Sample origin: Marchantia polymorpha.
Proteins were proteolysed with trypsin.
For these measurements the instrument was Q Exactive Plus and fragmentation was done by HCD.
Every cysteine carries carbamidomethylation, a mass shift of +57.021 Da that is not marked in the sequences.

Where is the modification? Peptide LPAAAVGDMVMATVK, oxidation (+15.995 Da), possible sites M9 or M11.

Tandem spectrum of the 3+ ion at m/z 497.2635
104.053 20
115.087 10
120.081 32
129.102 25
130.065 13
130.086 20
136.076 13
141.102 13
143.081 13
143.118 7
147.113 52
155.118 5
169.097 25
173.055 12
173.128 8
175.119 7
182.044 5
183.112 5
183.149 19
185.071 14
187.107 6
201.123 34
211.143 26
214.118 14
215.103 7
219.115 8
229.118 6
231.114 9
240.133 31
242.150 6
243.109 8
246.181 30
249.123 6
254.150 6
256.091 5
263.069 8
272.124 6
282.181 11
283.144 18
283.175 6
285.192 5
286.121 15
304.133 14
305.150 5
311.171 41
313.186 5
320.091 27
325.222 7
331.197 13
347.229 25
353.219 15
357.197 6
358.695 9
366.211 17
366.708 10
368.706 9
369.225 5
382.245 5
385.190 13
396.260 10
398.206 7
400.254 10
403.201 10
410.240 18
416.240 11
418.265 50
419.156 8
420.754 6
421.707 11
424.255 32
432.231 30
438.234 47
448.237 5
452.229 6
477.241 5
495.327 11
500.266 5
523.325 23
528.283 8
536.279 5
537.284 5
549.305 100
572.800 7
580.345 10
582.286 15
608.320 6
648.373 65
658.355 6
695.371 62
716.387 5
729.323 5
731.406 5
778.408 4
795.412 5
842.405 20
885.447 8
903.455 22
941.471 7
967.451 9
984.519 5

Result: site M9, LPAAAVGDM[Oxidation]VMATVK. The fragment evidence, y5 at 549.305, y6 at 648.373 and b9 at 842.405, agrees with M9 but not with M11.

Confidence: 98%
Ions assigned:
mz,ion
104.053,immonium M
115.087,internal-AA-CO
129.102,y1-H2O
130.086,y1-NH3
141.102,internal-PA-CO
143.081,internal-AA
147.113,y1
169.097,internal-PA
173.055,internal-GD
183.149,a2
201.123,y4-NH3++
211.143,b2
214.118,internal-AAA
231.114,internal-VM
240.133,internal-PAA
242.150,internal-AAV
246.181,y2
263.069,internal-DM[Oxidation]
272.124,internal-VGD
282.181,b3
286.121,internal-MAT-H2O
304.133,internal-MAT
311.171,internal-PAAA
313.186,internal-AAAV
320.091,internal-GDM[Oxidation]
325.222,a4
347.229,y3
353.219,b4
366.211,y7-CH4SO++
396.260,a5
398.206,y7++
400.254,y4-H2O
403.201,internal-VMAT
410.240,internal-PAAAV
418.265,y4
419.156,internal-VGDM[Oxidation]
424.255,b5
495.327,a6
523.325,b6
549.305,y5
580.345,b7
648.373,y6
695.371,b8
731.406,y7-CH4SO
778.408,b9-CH4SO
795.412,y7
842.405,b9
903.455,y9-CH4SO
941.471,b10
967.451,y9